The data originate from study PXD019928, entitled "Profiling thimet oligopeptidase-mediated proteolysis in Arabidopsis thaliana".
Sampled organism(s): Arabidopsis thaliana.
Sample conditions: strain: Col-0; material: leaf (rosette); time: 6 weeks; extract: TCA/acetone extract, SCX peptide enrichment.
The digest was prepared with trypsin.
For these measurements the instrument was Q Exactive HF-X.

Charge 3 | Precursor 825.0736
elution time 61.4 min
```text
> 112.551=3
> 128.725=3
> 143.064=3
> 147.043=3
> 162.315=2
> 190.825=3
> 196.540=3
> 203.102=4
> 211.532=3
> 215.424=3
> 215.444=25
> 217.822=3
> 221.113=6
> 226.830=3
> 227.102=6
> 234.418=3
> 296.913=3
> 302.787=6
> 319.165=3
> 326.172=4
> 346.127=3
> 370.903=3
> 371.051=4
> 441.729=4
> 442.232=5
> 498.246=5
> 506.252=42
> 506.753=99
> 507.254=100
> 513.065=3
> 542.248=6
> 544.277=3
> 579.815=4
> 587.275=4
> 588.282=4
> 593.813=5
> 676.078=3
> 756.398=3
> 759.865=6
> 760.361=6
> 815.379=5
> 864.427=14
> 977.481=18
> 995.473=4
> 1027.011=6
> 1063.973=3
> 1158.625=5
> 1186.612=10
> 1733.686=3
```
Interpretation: GREKNTSSLNVPVETDPEVEATT (prob. 90%)
PTMs: none | Formula: C102H169N29O42 | Matched intensity: 16% | Cleavages seen: 7 of 22 | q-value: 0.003 | Measured neutral mass: 2472.199 Da | Stretches of unproven order: G1-N10, P12-E14, T15-D16, P17-E18, E20-A21
Fragment ions:
```text
> 112.551=3 <?>
> 128.725=3 <?>
> 143.064=3 <?>
> 147.043=3 <?>
> 162.315=2 <?>
> 190.825=3 <?>
> 196.540=3 <?>
> 203.102=4 <y2-H2O>
> 211.532=3 <?>
> 215.424=3 <?>
> 215.444=25 <?>
> 217.822=3 <?>
> 221.113=6 <y2>
> 226.830=3 <?>
> 227.102=6 <?>
> 234.418=3 <?>
> 296.913=3 <?>
> 302.787=6 <?>
> 319.165=3 <?>
> 326.172=4 <?>
> 346.127=3 <?>
> 370.903=3 <?>
> 371.051=4 <?>
> 441.729=4 <?>
> 442.232=5 <?>
> 498.246=5 <?>
> 506.252=42 <?>
> 506.753=99 <?>
> 507.254=100 <?>
> 513.065=3 <?>
> 542.248=6 <?>
> 544.277=3 <b10++>
> 579.815=4 <?>
> 587.275=4 <?>
> 588.282=4 <?>
> 593.813=5 <b11++>
> 676.078=3 <?>
> 756.398=3 <b14++>
> 759.865=6 <?>
> 760.361=6 <?>
> 815.379=5 <?>
> 864.427=14 <b16++>
> 977.481=18 <b18++>
> 995.473=4 <?>
> 1027.011=6 <b19++>
> 1063.973=3 <?>
> 1158.625=5 <a11>
> 1186.612=10 <b11>
> 1733.686=3 <?>
```